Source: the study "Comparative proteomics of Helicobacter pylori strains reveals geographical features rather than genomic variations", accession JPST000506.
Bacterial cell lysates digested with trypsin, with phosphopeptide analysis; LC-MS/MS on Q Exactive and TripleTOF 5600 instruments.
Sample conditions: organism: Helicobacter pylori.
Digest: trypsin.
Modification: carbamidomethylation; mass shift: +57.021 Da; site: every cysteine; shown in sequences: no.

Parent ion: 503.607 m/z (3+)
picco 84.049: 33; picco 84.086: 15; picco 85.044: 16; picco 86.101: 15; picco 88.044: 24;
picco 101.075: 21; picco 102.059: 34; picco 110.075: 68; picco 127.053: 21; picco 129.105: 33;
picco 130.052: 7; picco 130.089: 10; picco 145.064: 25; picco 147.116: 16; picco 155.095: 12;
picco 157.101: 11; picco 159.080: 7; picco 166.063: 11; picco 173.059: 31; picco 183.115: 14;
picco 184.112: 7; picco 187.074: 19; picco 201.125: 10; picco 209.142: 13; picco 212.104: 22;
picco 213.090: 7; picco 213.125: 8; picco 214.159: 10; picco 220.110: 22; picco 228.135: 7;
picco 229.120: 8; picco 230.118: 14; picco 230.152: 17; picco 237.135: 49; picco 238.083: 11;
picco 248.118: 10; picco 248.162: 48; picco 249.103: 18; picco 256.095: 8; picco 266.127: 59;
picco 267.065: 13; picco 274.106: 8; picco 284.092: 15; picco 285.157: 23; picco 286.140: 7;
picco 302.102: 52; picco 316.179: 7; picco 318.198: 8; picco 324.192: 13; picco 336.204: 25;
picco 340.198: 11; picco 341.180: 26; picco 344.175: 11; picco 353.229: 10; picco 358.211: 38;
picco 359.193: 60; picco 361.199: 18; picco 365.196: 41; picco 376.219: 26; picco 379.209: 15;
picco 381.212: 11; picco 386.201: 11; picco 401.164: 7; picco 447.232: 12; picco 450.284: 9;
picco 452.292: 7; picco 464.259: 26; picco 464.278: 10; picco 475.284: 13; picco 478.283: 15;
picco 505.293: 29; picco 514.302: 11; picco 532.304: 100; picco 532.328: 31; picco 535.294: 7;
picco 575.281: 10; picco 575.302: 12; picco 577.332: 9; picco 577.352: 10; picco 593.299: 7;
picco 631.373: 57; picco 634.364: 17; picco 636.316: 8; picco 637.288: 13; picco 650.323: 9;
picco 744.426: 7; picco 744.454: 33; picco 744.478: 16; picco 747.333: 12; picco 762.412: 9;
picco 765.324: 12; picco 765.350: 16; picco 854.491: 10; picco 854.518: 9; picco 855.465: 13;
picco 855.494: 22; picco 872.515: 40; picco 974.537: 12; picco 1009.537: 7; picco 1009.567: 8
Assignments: 130.09 [y(1)-NH3] | 145.06 [a(2)] | 147.12 [y(1)] | 173.06 [b(2)] | 230.15 [y(2)-H2O] | 248.16 [y(2)] | 274.11 [a(3)] | 284.09 [b(3)-H2O] | 286.14 [int GEV] | 302.10 [b(3)] | 358.21 [y(3)-H2O] | 359.19 [y(3)-NH3] | 376.22 [y(3)] | 379.21 [int HQL] | 386.20 [int GVQT] | 401.16 [b(4)] | 464.26 [int VVHQ] | 475.28 [y(4)] | 505.29 [y(9)^2+] | 514.30 [y(5)-H2O] | 532.30 [y(5)] | 631.37 [y(6)] | 637.29 [b(6)] | 744.45 [y(7)] | 747.33 [b(7)-H2O] | 765.35 [b(7)] | 854.52 [y(8)-H2O] | 855.49 [y(8)-NH3] | 872.52 [y(8)] | 1009.57 [y(9)]
Candidates:
#1 DGEVVHQLVGVQTK (firm, 99%)
Mods: none
Chemical formula: C65H109N19O22
Monoisotopic mass: 1507.7995 Da
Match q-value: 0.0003
From protein: Thioredoxin (trxA, P66928)
Protein positions: 81-94
Neutral mass: 1507.799 Da
Residues whose order the peaks leave open: D1-G2